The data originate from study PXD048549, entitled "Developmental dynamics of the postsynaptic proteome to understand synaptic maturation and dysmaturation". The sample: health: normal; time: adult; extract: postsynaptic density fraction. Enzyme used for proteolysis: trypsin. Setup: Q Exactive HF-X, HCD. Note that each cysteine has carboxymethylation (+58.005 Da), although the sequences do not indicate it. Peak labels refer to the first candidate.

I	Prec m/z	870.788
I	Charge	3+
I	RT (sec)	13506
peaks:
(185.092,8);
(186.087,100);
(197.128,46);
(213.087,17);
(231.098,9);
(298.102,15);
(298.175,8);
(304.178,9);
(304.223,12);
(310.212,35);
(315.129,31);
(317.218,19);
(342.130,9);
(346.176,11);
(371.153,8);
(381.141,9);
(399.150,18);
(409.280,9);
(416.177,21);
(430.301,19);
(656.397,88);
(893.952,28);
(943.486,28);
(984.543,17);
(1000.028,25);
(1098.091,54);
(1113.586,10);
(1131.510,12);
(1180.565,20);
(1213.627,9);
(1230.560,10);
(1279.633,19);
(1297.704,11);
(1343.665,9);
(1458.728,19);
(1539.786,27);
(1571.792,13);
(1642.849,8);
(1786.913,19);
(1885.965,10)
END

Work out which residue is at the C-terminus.
K = lysine.

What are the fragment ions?
317.218 y(3)
430.301 y(4)
656.397 y(6)
984.543 y(9)
1113.586 y(10)
1297.704 y(12)
1458.728 y(13)
1642.849 y(15)
1786.913 y(17)
893.952 y(17)^2+
1885.965 y(18)
943.486 y(18)^2+
1000.028 y(19)^2+
1098.091 y(21)^2+
186.087 b(2)
315.129 b(3)
416.177 b(4)
298.102 b(3)-NH3
399.150 b(4)-NH3
185.092 int. DP-CO
197.128 int. PV
213.087 int. DP
231.098 int. ET
298.175 int. TPV
310.212 int. PVI
342.130 int. DPE
409.280 int. PVIV

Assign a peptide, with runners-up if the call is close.
GQETPVIVGSALCALEGRDPELGLK
Probability correct: 0.99

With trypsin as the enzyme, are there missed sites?
No cut occurred after R18, so the count is 1.

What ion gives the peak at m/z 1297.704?
The peak at m/z 1297.704 comes from y(12), that is, the last 12 residues (ALEGRDPELGLK), charge 1+.